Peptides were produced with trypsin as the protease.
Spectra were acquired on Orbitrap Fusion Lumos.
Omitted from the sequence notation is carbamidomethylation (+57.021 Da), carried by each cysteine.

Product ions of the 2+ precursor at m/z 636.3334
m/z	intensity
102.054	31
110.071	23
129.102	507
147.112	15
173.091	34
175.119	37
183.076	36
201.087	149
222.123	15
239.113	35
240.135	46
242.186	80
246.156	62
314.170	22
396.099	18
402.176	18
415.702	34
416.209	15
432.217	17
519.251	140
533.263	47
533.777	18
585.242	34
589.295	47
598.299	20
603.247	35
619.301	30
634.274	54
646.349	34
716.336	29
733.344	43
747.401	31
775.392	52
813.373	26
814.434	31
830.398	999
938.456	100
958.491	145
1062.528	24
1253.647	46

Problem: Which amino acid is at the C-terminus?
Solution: Arginine (R).

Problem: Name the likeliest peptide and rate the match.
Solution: EALKPVDSGEAR
Conf.: 99%

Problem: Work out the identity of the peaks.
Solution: {"y1+ +R": 175.119, "y2+ +A": 246.156, "y4+ +GE": 432.217, "y5+ +S": 519.251, "y6+ +D": 634.274, "y7+ +V": 733.344, "y8+ +P": 830.398, "y8++": 415.702, "y9+ +K": 958.491, "b2+ +EA": 201.087, "b3+ +L": 314.170, "y8-NH3+": 813.373, "b2-H2O+": 183.076, "a1+": 102.054, "a2+": 173.091, "int. LK": 242.186}